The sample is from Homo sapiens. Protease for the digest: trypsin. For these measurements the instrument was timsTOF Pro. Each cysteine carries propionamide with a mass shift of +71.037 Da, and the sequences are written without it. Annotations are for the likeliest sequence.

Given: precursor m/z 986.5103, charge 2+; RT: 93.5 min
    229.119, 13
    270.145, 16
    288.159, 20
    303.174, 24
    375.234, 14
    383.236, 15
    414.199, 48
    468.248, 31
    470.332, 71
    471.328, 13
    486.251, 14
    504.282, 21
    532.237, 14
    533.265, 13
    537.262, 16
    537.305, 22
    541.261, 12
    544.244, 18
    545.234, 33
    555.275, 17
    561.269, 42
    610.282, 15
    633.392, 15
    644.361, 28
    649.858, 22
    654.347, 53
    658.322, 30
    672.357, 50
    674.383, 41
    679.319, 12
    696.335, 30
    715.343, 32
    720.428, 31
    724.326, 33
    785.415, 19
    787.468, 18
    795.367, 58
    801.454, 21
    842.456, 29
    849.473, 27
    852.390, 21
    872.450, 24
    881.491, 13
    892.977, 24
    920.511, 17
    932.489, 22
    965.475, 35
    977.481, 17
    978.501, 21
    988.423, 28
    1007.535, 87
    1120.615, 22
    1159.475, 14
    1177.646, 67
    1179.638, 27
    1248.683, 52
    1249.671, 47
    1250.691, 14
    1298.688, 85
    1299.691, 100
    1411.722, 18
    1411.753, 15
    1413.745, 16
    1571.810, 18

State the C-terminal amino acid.
K, lysine.

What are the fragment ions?
| m/z | ion |
|---|---|
| 229.119 | b2 |
| 414.199 | b4 |
| 470.332 | y4 |
| 504.282 | y9^2+ |
| 544.244 | b5-NH3 |
| 561.269 | b5 |
| 633.392 | y5 |
| 696.335 | a6 |
| 720.428 | y6 |
| 724.326 | b6 |
| 795.367 | b7 |
| 849.473 | y7 |
| 852.390 | b8 |
| 872.450 | y16^2+ |
| 920.511 | y8 |
| 965.475 | b9 |
| 1007.535 | y9 |
| 1120.615 | y10 |
| 1177.646 | y11 |
| 1248.683 | y12 |
| 1411.753 | y13 |

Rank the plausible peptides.
DLGQFYAGLSAESYPIIK
Match probability: 0.99

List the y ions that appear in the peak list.
y4, y5, y6, y7, y8, y9, y10, y11, y12, y13 and y16.

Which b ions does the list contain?
b2, b4, b5, b6, b7, b8 and b9.

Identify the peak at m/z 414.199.
Identity of m/z 414.199: b4 - the first 4 residues (DLGQ), charge 1+.